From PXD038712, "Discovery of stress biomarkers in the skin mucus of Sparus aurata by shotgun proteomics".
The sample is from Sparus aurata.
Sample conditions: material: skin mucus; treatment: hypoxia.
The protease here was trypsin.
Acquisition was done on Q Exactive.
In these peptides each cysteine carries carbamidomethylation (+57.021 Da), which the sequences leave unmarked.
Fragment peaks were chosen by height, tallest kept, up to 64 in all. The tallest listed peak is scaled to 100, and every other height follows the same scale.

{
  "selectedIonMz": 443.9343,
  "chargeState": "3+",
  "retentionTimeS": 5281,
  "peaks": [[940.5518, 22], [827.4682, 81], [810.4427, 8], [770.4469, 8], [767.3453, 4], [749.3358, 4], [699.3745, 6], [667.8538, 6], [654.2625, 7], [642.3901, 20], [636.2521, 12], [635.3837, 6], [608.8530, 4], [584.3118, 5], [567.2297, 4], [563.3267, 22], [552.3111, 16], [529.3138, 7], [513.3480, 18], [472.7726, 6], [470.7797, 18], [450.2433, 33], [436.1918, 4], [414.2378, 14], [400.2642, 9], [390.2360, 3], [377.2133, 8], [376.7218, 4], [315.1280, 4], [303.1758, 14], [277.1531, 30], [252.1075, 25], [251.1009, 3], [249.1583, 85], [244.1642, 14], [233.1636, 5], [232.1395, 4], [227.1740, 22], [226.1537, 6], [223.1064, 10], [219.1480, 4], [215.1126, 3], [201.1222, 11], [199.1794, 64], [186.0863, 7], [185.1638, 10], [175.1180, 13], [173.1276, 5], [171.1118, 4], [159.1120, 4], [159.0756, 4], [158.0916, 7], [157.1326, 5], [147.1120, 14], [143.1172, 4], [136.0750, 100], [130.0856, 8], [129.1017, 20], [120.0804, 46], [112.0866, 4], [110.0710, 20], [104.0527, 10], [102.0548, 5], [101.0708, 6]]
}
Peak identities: 147.1120: y1 +K; 244.1642: y2 +P; 400.2642: y3 +R; 513.3480: y4 +L; 642.3901: y5 +E; 770.4469: y6 +Q; 827.4682: y7 +G; 414.2378: y7++; 940.5518: y8 +L; 470.7797: y8++; 552.3111: y9++ +Y; 608.8530: y10++ +L; 227.1740: b2 +IL; 390.2360: b3 +Y; 129.1017: y1-H2O; 130.0856: y1-NH3; 226.1537: y2-H2O; 376.7218: y6-H2O++; 377.2133: y6-NH3++; 810.4427: y7-NH3; 199.1794: a2; 143.1172: int. LG-CO; 158.0916: int. GQ-CO; 171.1118: int. LG; 186.0863: int. GQ; 249.1583: int. LY-CO; 277.1531: int. LY; 315.1280: int. GQE; 101.0708: immonium Q; 102.0548: immonium E; 112.0866: immonium R-NH3; 136.0750: immonium Y
Top hit: ILYLGQELRPK (99%)
Modifications: none
Theoretical neutral mass: 1328.7816 Da
Precursor error: -0.4 ppm
Matched intensity: 66%
Bonds covered: 10 of 10
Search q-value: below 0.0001
Taxon: Sparus aurata
Observed mass: 1328.781 Da
Probably co-isolated: HNPSMSILFAGR/3 at m/z 443.90, with 175.1180: y1; 232.1395: y2; 252.1075: b2; 303.1758: y3; 436.1918: b4; 450.2433: y4; 563.3267: y5; 567.2297: b5; 654.2625: b6; 767.3453: b7